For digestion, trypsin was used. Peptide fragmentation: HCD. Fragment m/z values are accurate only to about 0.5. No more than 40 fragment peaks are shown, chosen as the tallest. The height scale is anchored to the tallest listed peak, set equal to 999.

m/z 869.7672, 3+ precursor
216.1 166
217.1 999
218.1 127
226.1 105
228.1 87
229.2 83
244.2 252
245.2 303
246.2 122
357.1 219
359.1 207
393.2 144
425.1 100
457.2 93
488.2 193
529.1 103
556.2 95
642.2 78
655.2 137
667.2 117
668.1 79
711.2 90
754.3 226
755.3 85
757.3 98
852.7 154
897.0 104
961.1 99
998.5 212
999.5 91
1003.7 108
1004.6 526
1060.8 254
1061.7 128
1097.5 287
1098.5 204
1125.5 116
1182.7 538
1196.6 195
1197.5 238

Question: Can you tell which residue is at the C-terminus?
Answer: R, arginine.

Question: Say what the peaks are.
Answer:
393.2: y(3) +FAR
655.2: y(5) +YV
754.3: y(6) +V
998.5: y(8) +ED
1097.5: y(9) +V
1196.6: y(10) +V
667.2: y(11)++ +H
711.2: y(12)++ +S
1060.8: y(18)++
1125.5: y(19)++ +E
245.2: b(2) +ML
359.1: b(3) +N
488.2: b(4) +E
228.1: y(2)-H2O
217.1: a(2)
755.3: y(6) iso1
999.5: y(8) iso1
1098.5: y(9) iso1

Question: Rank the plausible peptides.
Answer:
* MLNELSQEELSHVVEDVYVFAR - 99%

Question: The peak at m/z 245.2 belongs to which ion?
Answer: m/z: 245.2 | Ion: b(2) | Description: the first 2 residues (ML), charge 1+